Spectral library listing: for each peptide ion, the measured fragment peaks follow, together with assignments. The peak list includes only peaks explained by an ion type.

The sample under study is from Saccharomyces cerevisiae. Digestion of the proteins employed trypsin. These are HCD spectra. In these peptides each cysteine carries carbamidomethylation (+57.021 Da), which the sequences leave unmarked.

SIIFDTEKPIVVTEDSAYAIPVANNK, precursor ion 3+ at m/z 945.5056
-----
- 129.103[4%] [y1-H2O]
- 136.077[4%] [imm. Y]
- 169.135[2%] [internal PV-CO]
- 173.130[11%] [a2]
- 197.130[2%] [internal PV]
- 201.125[16%] [b2]
- 231.099[5%] [internal TE]
- 235.109[3%] [internal AY]
- 261.159[5%] [y2]
- 268.168[3%] [internal PVA]
- 310.215[2%] [internal PIV]
- 314.210[12%] [b3]
- 346.128[9%] [internal DTE]
- 375.202[9%] [y3]
- 376.190[2%] [internal IFD]
- 382.212[3%] [internal PVAN]
- 433.160[3%] [internal TEDS]
- 438.312[2%] [internal KPIV]
- 445.197[4%] [internal VTED]
- 446.240[16%] [y4]
- 461.280[2%] [b4]
- 496.256[2%] [internal PVANN]
- 576.308[2%] [b5]
- 622.357[4%] [b11++]
- 625.336[10%] [y6-NH3]
- 642.363[100%] [y6]
- 671.890[2%] [b12++]
- 677.356[2%] [b6]
- 713.409[3%] [b13-H2O++]
- 722.415[3%] [b13++]
- 755.447[23%] [y7]
- 777.931[3%] [b14-H2O++]
- 788.393[3%] [b7-H2O]
- 806.399[3%] [b7]
- 826.485[22%] [y8]
- 844.448[3%] [b15++]
- 878.960[5%] [b16-H2O++]
- 887.966[4%] [b16++]
- 914.480[3%] [b17-H2O++]
- 934.495[3%] [b8]
- 989.549[24%] [y9]
- 1060.587[7%] [y10]
- 1144.634[7%] [b10]
- 1147.618[5%] [y11]
- 1243.703[16%] [b11]
- 1262.648[4%] [y12]
- 1342.772[18%] [b12]
- 1492.742[2%] [y14]
-----
P(correct): 0.99

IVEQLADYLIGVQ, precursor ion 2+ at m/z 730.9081
-----
- 101.071[4%] [imm. Q]
- 102.055[4%] [imm. E]
- 129.103[11%] [internal GV-CO]
- 130.051[40%] [y1-NH3]
- 136.076[8%] [imm. Y]
- 147.077[100%] [y1]
- 157.098[3%] [internal GV]
- 171.114[4%] [internal IG]
- 185.130[3%] [internal LA]
- 185.166[10%] [a2]
- 199.182[4%] [internal LI-CO]
- 213.161[7%] [b2]
- 227.177[3%] [internal LI]
- 229.120[3%] [y2-NH3]
- 246.147[13%] [y2]
- 277.157[3%] [internal YL]
- 300.157[3%] [internal LAD]
- 303.168[8%] [y3]
- 342.205[3%] [b3]
- 353.184[3%] [internal EQL-H2O]
- 357.180[4%] [internal VEQ]
- 371.197[4%] [internal EQL]
- 392.185[4%] [internal DYL]
- 416.254[9%] [y4]
- 463.223[4%] [internal LADY]
- 470.264[7%] [b4]
- 529.340[3%] [y5]
- 583.350[5%] [b5]
- 654.387[5%] [b6]
- 769.414[9%] [b7]
- 861.443[3%] [y8-NH3]
- 914.467[4%] [b8-H2O]
- 932.479[26%] [b8]
- 1045.563[12%] [b9]
-----
P(correct): 0.99

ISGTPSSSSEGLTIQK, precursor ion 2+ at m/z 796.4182
-----
- 129.103[11%] [y1-H2O]
- 147.114[10%] [y1]
- 157.098[7%] [internal PS-CO]
- 159.078[7%] [internal GT]
- 173.130[14%] [a2]
- 185.094[12%] [internal PS]
- 201.125[30%] [b2]
- 228.099[6%] [internal SGT-H2O]
- 240.137[19%] [b3-H2O]
- 246.111[13%] [internal SGT]
- 258.147[18%] [b3]
- 275.174[11%] [y2]
- 331.201[15%] [a4]
- 341.186[16%] [b4-H2O]
- 359.196[26%] [b4]
- 388.259[6%] [y3]
- 489.308[15%] [y4]
- 617.325[76%] [y12++]
- 658.840[5%] [y13-H2O++]
- 659.346[9%] [y13-H2O++ isotope]
- 659.414[13%] [y6]
- 687.355[7%] [y14-H2O++]
- 687.856[8%] [y14-H2O++ isotope]
- 730.872[6%] [y15-H2O++]
- 731.380[7%] [y15-H2O++ isotope]
- 787.413[8%] [p-H2O++]
- 787.914[13%] [p-H2O++ isotope]
- 875.490[10%] [y8]
- 962.522[15%] [y9]
- 1049.554[17%] [y10]
- 1136.588[19%] [y11]
- 1215.629[6%] [y12-H2O]
- 1233.642[100%] [y12]
- 1391.702[6%] [y14]
-----
P(correct): 0.99